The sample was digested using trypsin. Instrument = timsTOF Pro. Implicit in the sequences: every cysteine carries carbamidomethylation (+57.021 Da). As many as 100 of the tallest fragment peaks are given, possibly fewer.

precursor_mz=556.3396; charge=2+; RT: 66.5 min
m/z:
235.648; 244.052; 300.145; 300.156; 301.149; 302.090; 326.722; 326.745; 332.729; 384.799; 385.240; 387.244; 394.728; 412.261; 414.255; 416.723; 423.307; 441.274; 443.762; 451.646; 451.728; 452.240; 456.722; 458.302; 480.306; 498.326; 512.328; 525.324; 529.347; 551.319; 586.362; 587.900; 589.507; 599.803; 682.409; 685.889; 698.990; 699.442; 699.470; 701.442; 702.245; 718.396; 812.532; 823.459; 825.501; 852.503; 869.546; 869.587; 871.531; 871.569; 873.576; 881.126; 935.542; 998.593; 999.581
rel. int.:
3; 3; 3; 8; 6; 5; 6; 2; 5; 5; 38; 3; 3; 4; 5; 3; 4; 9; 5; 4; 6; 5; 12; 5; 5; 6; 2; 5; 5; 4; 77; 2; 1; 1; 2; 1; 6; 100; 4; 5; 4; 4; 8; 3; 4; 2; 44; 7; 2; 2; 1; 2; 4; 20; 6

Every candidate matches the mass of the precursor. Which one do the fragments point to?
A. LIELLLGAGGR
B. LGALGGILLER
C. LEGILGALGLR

C
Matched b and y ion counts: 1 for A, 2 for B and 8 for C.

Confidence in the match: firm
What each peak is:
300.156,b3
441.274,y4-NH3
458.302,y4
512.328,y5-NH3
529.347,y5
586.362,y6
682.409,y7-NH3
699.442,y7
812.532,y8
869.546,y9
998.593,y10